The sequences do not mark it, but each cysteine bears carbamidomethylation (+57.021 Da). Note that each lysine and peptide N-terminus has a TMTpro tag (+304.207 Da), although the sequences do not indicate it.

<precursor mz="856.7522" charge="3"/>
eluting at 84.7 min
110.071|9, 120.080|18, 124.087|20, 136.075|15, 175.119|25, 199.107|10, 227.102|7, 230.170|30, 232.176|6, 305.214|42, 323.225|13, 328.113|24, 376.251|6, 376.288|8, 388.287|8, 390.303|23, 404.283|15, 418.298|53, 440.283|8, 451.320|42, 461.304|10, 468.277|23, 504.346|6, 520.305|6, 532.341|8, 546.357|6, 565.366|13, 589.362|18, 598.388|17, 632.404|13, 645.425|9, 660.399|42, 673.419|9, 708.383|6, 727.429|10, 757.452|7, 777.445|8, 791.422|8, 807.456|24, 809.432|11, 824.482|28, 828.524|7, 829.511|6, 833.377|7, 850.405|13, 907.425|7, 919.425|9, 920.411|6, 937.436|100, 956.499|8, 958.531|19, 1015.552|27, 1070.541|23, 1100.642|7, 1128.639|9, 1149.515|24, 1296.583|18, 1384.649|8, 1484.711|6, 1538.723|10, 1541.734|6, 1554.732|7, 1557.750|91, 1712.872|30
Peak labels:
| m/z | ion |
|---|---|
| 120.080 | imm F |
| 305.214 | whole tag |
| 451.320 | y1 |
| 520.305 | b2 |
| 598.388 | y2 |
| 708.383 | b4 |
| 727.429 | y3 |
| 791.422 | b5-H2O |
| 807.456 | y4-NH3 |
| 809.432 | b5 |
| 824.482 | y4 |
| 956.499 | b6 |
| 1070.541 | b7 |
Leading candidate: SQSTTFNPDDMSEPEFK
Match confidence: confident
Mods: only the fixed ones
Chemical formula: C99[13C]14H172N22[15N]4O39S
Theoretical neutral mass: 2567.2347 Da
Precursor error: +0.0 ppm
Explained intensity: 22%
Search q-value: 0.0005
Taxon: Mus musculus
Precursor neutral mass: 2567.235 Da
Order not fixed by the main ion series: S1-Q2, S3-T4, P8-E13

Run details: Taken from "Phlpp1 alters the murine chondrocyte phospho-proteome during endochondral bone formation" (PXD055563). This one is from Mus musculus. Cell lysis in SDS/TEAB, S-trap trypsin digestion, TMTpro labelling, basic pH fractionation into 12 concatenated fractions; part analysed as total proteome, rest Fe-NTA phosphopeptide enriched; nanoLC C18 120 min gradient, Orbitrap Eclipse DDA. Sample details: material: chondrocytes; extract: total protein (unenriched); fraction: 05. Protease used: trypsin.